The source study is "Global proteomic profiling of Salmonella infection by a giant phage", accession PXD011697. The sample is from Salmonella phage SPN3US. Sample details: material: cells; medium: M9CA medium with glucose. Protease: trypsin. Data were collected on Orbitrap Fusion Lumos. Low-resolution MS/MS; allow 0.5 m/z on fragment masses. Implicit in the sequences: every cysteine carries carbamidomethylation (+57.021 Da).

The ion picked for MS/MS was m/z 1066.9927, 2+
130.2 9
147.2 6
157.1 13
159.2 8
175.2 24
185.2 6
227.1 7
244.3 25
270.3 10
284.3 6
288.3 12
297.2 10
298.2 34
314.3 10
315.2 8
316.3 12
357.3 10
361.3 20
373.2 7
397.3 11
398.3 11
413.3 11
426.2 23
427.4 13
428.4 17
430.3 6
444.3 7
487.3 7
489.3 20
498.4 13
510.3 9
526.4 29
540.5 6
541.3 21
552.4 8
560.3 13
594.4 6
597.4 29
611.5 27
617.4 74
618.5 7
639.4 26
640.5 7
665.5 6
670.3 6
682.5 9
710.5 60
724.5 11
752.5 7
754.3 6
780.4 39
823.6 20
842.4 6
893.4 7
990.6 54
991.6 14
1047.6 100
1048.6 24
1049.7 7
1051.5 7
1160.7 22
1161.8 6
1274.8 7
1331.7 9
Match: EWQDENGNLGPLYGAQWR
Estimated confidence: very strong, 99%
Modifications: none
Formula: C95H133N27O30
Monoisotopic mass: 2131.9712 Da
Error: -0.1 ppm
Cleavages seen: 14 of 17
Protein: thymidylate synthase (SPN3US_0229, G5DEX2)
Residues: 75-92
Species: Salmonella phage
Measured neutral mass: 2131.971 Da
Peak identities: 157.1 = y1-H2O; 159.2 = imm W; 175.2 = y1; 288.3 = a2; 298.2 = b2-H2O; 316.3 = b2; 361.3 = y2; 426.2 = b3-H2O; 444.3 = b3; 489.3 = y3; 541.3 = b4-H2O; 560.3 = y4; 617.4 = y5; 618.5 = y5 M+1; 670.3 = b5-H2O; 780.4 = y6; 842.4 = b7-NH3; 893.4 = y7; 990.6 = y8; 991.6 = y8 M+1; 1047.6 = y9; 1048.6 = y9 M+1; 1160.7 = y10; 1161.8 = y10 M+1; 1274.8 = y11; 1331.7 = y12